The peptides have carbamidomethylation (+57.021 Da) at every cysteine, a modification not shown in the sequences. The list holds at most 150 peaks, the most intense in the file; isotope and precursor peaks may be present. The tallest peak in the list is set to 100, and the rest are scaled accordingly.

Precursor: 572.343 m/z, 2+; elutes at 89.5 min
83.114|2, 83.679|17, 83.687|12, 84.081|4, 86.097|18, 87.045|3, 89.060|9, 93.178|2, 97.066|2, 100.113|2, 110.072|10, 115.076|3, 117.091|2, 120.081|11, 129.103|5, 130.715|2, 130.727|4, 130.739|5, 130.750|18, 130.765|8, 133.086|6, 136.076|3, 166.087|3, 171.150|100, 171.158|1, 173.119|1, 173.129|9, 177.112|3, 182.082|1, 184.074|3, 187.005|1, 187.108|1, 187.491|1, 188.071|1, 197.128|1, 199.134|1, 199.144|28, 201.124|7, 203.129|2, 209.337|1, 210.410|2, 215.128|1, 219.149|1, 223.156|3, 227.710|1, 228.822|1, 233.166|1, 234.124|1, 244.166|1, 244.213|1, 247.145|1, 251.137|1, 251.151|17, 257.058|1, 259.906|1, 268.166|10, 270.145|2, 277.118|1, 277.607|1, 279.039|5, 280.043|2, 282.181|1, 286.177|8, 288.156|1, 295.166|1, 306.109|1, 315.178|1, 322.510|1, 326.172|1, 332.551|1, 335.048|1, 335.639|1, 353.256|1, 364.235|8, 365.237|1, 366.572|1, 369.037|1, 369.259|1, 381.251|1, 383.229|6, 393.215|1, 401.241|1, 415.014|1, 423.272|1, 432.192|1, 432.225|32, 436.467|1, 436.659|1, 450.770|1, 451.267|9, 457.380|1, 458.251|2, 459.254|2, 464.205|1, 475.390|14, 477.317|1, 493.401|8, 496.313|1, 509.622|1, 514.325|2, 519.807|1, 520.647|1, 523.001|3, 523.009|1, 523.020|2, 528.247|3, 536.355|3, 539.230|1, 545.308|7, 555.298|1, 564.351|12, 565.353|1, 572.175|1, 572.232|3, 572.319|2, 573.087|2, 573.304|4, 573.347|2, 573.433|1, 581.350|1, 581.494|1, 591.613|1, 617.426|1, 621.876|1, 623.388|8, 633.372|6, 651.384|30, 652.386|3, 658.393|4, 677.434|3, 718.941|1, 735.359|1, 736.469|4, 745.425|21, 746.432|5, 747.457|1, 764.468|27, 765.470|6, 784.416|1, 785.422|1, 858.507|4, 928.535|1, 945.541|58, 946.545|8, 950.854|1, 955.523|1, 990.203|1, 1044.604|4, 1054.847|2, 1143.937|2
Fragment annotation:
| m/z | ion |
|---|---|
| 182.082 | y1 +Y |
| 295.166 | y2 +L |
| 432.225 | y3 +H |
| 545.308 | y4 +L |
| 658.393 | y5 +L |
| 745.425 | y6 +S |
| 858.507 | y7 +L |
| 945.541 | y8 +S |
| 1044.604 | y9 +V |
| 199.144 | b2 +VV |
| 286.177 | b3 +S |
| 268.166 | b3-H2O |
| 381.251 | b4-H2O |
| 171.150 | a2 |
| 173.129 | int(SL-CO) |
| 187.108 | int(VS) |
| 201.124 | int(SL) |
| 223.156 | int(LH-CO) |
| 251.151 | int(LH) |
| 270.145 | int(SLS-H2O) |
| 288.156 | int(SLS) |
| 364.235 | int(LLH) |
| 401.241 | int(SLSL) |
| 451.267 | int(SLLH) |
| 477.317 | int(LLHL) |
| 86.097 | imm(L/I) |
| 110.072 | imm(H) |
| 136.076 | imm(Y) |
| 365.237 | int(LLH) M+1 |
| 746.432 | y6 M+1 |
| 946.545 | y8 M+1 |
Proposed sequence: VVSLSLLHLY
Certainty: 99%
Formula: C55H90N12O14
Monoisotopic mass: 1142.6699 Da
Explained intensity: 52%
Cleavages seen: 9 of 9
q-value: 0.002
Source protein: Signal transducer CD24 (CD24, P25063)
Position in protein: 70-79
Organism: Homo sapiens
Neutral mass: 1142.671 Da

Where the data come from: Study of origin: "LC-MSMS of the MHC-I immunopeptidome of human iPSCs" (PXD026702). The sample was taken from Homo sapiens. Which protease was used? None; the peptides were measured undigested. Spectra were acquired on Q Exactive HF.